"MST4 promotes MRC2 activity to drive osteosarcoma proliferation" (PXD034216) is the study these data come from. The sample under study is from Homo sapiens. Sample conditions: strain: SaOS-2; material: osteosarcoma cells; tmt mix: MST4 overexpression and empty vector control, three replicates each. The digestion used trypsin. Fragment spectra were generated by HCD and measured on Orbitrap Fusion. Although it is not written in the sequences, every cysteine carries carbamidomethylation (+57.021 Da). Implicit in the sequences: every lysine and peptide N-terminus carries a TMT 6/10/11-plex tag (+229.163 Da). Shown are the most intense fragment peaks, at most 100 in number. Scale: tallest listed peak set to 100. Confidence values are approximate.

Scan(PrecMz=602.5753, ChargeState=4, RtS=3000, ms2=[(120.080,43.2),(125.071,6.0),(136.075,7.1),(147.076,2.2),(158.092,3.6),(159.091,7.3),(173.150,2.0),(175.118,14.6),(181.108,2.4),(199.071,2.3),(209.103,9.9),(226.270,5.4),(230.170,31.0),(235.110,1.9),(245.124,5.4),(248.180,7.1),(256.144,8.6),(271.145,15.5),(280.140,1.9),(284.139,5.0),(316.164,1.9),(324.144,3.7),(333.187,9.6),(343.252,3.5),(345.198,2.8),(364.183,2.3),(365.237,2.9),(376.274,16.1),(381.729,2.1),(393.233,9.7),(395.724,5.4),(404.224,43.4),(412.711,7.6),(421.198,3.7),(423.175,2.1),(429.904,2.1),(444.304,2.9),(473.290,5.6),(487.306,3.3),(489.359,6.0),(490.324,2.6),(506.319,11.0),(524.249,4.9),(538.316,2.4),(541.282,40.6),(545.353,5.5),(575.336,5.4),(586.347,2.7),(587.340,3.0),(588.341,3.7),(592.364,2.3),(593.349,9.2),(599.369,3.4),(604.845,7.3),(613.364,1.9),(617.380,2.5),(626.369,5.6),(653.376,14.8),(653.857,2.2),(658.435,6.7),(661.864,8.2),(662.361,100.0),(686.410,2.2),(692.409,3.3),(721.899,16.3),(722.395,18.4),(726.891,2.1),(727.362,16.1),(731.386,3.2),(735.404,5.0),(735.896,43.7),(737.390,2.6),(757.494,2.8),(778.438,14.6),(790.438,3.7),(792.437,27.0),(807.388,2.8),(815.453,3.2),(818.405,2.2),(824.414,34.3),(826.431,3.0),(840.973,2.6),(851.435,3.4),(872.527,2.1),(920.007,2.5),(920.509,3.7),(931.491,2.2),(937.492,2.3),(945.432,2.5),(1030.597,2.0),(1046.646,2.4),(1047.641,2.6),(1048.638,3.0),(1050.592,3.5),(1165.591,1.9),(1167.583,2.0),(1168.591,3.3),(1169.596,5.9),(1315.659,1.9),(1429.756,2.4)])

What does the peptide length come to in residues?
The peptide has 16 residues.

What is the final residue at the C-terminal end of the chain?
Arginine, i.e. R.

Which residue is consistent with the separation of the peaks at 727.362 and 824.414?
Gap: 97.052 | Match: proline (P) | Residue mass: 97.053

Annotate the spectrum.
b7++ at 662.361; b8++ at 735.896; y4 at 404.224; immonium F at 120.080; y5 at 541.282; y7 at 824.414; whole tag at 230.170; b9++ at 792.437; b4 at 722.395; y6 at 727.362; y5++ at 271.145; y1 at 175.118; b2 at 506.319; internal-HA at 209.103; b1 at 393.233; y3 at 333.187; b3 at 593.349; internal-PW-CO at 256.144; y7++ at 412.711; immonium W at 159.091; b6++ at 604.845; immonium Y at 136.075; internal-KD at 473.290; y2-NH3 at 245.124; b3-H2O at 575.336; internal-PW at 284.139; internal-PWH at 421.198; internal-WH at 324.144; y1-NH3 at 158.092; b5 at 851.435; internal-EK at 487.306; a1 at 365.237; y7-NH3 at 807.388; internal-HA-CO at 181.108; y6++ at 364.183; y8 at 937.492; b8-H2O++ at 726.891; y3-NH3 at 316.164; internal-HAA at 280.140

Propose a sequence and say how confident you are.
#1 YLSEEKDFLPWHAASR [99%]

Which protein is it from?
Thyrotropin-releasing hormone-degrading ectoenzyme (TRHDE, Q9UKU6), residues 789 to 804.